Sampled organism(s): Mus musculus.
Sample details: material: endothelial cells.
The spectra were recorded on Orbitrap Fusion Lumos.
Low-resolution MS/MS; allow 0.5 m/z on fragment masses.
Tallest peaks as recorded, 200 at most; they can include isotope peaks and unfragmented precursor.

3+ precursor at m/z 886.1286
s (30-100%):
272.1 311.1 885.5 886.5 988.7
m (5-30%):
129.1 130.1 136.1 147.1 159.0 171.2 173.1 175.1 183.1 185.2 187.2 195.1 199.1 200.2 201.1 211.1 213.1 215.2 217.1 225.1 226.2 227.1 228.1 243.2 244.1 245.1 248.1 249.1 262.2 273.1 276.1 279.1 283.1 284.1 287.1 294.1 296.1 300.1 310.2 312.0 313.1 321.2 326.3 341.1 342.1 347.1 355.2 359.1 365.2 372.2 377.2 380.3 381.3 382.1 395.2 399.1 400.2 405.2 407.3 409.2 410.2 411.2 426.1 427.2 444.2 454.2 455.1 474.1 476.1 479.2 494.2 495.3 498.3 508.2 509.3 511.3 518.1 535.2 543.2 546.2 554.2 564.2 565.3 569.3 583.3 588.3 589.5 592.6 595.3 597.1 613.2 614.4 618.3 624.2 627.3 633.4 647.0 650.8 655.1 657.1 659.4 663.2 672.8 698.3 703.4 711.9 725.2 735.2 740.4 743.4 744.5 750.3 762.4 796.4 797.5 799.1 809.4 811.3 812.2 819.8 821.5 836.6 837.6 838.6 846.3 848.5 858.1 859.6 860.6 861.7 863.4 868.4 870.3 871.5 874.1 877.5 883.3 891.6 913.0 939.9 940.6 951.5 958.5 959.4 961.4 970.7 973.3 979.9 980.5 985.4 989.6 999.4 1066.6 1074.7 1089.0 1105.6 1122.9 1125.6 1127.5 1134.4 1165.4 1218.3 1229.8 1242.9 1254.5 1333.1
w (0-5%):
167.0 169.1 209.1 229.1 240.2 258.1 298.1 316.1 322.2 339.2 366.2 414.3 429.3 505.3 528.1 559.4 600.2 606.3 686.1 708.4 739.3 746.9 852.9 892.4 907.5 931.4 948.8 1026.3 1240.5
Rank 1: [Gln->pyro-Glu]-QAQVVGDPPGSPSPVQRPTTLALDSR [0.99]
Modifications: cyclisation to pyroglutamate on the N-terminus; Molecular formula: C114H186N34O39; Share of listed intensity explained: 18%; Bond coverage: 11 of 25; Protein match: Unconventional myosin-IXb (Myo9b, Q9QY06); Residues: 1208-1233; Species: Mus musculus; Observed mass: 2655.364 Da; Residues whose order the peaks leave open: Q1-A2, G6-D7, P9-G10, S11-Q16, R17-L23
Ions assigned:
175.1: y1
183.1: b2
244.1: y2-H2O
262.2: y2
311.1: b3
377.2: y3
382.1: a4
410.2: b4
411.2: b4 M+1
509.3: b5
565.3: y10(2+)
659.4: y19(3+)
863.4: y16(2+)
939.9: y18(2+)
988.7: y19(2+)
1074.7: y21(2+)